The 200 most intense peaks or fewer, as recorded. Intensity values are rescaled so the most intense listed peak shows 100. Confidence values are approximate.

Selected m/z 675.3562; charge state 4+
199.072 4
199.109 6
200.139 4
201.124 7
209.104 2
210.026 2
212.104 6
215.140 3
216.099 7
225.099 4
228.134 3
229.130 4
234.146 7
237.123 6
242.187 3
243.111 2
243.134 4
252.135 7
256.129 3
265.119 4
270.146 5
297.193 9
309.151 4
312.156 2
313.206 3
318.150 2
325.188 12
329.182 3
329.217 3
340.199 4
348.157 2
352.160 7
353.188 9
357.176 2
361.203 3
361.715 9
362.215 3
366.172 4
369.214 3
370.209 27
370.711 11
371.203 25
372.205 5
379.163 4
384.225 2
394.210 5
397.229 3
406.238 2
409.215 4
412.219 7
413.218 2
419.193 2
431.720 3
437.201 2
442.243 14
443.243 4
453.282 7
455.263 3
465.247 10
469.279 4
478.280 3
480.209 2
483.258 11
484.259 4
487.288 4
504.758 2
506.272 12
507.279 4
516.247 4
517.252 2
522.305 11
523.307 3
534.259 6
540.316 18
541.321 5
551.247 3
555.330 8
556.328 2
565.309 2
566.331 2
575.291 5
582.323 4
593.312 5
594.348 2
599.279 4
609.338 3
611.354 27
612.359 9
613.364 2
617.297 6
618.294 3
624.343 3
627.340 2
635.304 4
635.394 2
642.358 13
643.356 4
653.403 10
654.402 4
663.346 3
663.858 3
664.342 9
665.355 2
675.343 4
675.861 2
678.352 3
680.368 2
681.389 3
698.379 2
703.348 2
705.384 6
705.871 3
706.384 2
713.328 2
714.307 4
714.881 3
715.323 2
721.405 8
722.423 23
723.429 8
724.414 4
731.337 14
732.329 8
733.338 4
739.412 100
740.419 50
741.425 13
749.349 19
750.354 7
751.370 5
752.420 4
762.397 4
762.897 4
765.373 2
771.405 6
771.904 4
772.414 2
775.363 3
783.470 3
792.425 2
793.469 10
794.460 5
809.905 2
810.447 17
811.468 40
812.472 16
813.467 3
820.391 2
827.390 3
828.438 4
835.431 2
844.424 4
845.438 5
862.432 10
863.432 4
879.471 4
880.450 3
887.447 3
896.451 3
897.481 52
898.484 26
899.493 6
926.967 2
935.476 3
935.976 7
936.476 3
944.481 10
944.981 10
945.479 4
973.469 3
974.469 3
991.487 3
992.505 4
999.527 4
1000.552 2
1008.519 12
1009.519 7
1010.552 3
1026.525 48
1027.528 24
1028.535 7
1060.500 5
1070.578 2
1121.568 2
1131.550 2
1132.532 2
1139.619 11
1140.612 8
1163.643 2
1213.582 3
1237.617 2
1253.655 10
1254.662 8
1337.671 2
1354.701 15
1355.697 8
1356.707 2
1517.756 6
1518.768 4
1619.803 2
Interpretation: SLKPGGLSAPTATYTNIESAPSLAHSK
ID confidence: 99%
Elemental formula: C118H192N32O40
Monoisotopic mass: 2697.3974 Da
Mass error: -0.6 ppm
Bond coverage: 20 of 26
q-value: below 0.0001
Order not fixed by the main ion series: S1-L2, P4-G6, S8-A9, P10-T11, S26-K27
Peak labels: 234.146 is y2; 371.203 is y3; 442.243 is y4; 555.330 is y5; 642.358 is y6; 739.412 is y7; 370.209 is y7++; 810.447 is y8; 897.481 is y9; 1026.525 is y10; 1139.619 is y11; 1253.655 is y12; 1354.701 is y13; 1517.756 is y14; 809.905 is y15++; 845.438 is y16++; 944.481 is y18++; 201.124 is b2; 329.217 is b3; 540.316 is b6; 653.403 is b7; 811.468 is b9; 406.238 is b9++; 624.343 is y6-H2O; 721.405 is y7-H2O; 361.203 is y7-H2O++; 879.471 is y9-H2O; 880.450 is y9-NH3; 1008.519 is y10-H2O; 504.758 is y10-H2O++; 1337.671 is y13-NH3; 887.447 is y17-NH3++; 935.476 is y18-H2O++; 522.305 is b6-H2O; 635.394 is b7-H2O; 722.423 is b8-H2O; 361.715 is b8-H2O++; 793.469 is b9-H2O; 397.229 is b9-H2O++; 1163.643 is b13-H2O; 582.323 is b13-H2O++; 663.858 is b14-H2O++; 664.342 is b14-NH3++; 714.881 is b15-NH3++; 771.405 is b16-H2O++; 828.438 is b17-NH3++; 935.976 is b19-H2O++; 783.470 is a9; 199.109 is int. PT; 200.139 is int. NI-CO; 209.104 is int. AH; 212.104 is int. PGG; 215.140 is int. IE-CO; 216.099 is int. TN; 225.099 is int. HS; 228.134 is int. NI; 237.123 is int. TY-CO; 242.187 is int. LK; 243.134 is int. IE; 252.135 is int. APT-H2O; 256.129 is int. SAP; 265.119 is int. TY; 270.146 is int. APT; 325.188 is int. PGGL; 329.182 is int. TNI; 340.199 is int. KPGG; 357.176 is int. NIE; 369.214 is int. LSAP; 379.163 is int. YTN; 412.219 is int. PGGLS; 437.201 is int. TATY; 480.209 is int. TYTN; 483.258 is int. PGGLSA; 506.272 is int. PSLAH; 534.259 is int. PTATY; 635.304 is int. PTATYT; 362.215 is b8-H2O++ isotope; 370.711 is y7++ isotope; 372.205 is y3 isotope; 443.243 is y4 isotope; 484.259 is int. PGGLSA isotope; 507.279 is int. PSLAH isotope; 523.307 is b6-H2O isotope; 541.321 is b6 isotope; 556.328 is y5 isotope; 643.356 is y6 isotope; 654.402 is b7 isotope; 723.429 is b8-H2O isotope; 740.419 is y7 isotope; 741.425 is y7 2nd isotope; 771.904 is b16-H2O++ isotope; 812.472 is b9 isotope; 898.484 is y9 isotope; 899.493 is y9 2nd isotope; 936.476 is b19-H2O++ isotope; 944.981 is y18++ isotope; 945.479 is y18++ 2nd isotope; 1009.519 is y10-H2O isotope; 1027.528 is y10 isotope; 1028.535 is y10 2nd isotope; 1140.612 is y11 isotope; 1254.662 is y12 isotope; 1355.697 is y13 isotope; 1356.707 is y13 2nd isotope; 1518.768 is y14 isotope

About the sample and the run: The sample was taken from Fusarium graminearum. Sample conditions: extract: stress granule-enriched fraction. Digestion was done with trypsin. The data come from Q Exactive.